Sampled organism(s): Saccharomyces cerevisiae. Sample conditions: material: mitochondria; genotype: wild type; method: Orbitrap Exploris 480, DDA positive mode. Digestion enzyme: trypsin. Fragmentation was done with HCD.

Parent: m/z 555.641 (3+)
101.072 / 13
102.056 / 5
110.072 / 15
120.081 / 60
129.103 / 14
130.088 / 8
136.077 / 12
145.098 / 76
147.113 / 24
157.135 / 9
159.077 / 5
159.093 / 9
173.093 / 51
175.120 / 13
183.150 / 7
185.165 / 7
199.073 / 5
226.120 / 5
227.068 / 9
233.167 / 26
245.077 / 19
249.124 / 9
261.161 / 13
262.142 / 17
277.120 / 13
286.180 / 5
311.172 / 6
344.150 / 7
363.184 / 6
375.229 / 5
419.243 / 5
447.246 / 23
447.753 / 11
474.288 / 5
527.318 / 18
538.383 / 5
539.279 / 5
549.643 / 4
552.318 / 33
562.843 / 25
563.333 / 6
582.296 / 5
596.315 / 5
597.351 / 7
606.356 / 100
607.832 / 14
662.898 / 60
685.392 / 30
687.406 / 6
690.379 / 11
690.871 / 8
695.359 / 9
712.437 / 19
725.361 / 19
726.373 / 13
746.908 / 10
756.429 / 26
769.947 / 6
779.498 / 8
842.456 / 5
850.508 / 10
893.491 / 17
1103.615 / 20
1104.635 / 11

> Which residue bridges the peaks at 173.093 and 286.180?
The gap equals 113.087 and corresponds to leucine or isoleucine (L/I), which has a residue mass of 113.084.

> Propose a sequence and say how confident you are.
TAIFEPLHAPNVIDK
Confidence: high, 99%

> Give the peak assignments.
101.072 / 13 none
102.056 / 5 imm. E
110.072 / 15 imm. H
120.081 / 60 imm. F
129.103 / 14 y1-18
130.088 / 8 y1-17
136.077 / 12 none
145.098 / 76 a2
147.113 / 24 y1
157.135 / 9 none
159.077 / 5 none
159.093 / 9 none
173.093 / 51 b2
175.120 / 13 none
183.150 / 7 none
185.165 / 7 none
199.073 / 5 none
226.120 / 5 none
227.068 / 9 none
233.167 / 26 internal IF-28
245.077 / 19 none
249.124 / 9 internal FE-28
261.161 / 13 internal IF
262.142 / 17 y2
277.120 / 13 internal FE
286.180 / 5 b3
311.172 / 6 internal PNV
344.150 / 7 none
363.184 / 6 none
375.229 / 5 y3
419.243 / 5 internal PLHA
447.246 / 23 y8^2+
447.753 / 11 none
474.288 / 5 y4
527.318 / 18 none
538.383 / 5 none
539.279 / 5 none
549.643 / 4 parent-18^3+
552.318 / 33 y10^2+
562.843 / 25 none
563.333 / 6 none
582.296 / 5 none
596.315 / 5 b11^2+
597.351 / 7 none
606.356 / 100 none
607.832 / 14 y11-18^2+
662.898 / 60 none
685.392 / 30 y6
687.406 / 6 none
690.379 / 11 y12^2+
690.871 / 8 none
695.359 / 9 none
712.437 / 19 none
725.361 / 19 none
726.373 / 13 none
746.908 / 10 y13^2+
756.429 / 26 y7
769.947 / 6 none
779.498 / 8 none
842.456 / 5 none
850.508 / 10 none
893.491 / 17 y8
1103.615 / 20 y10
1104.635 / 11 none

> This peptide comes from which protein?
L-lactate dehydrogenase (cytochrome) (CYB2, P00175), residues 139 to 153.

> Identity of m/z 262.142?
At m/z 262.142: y2, corresponding to the last 2 residues (DK), charge 1+.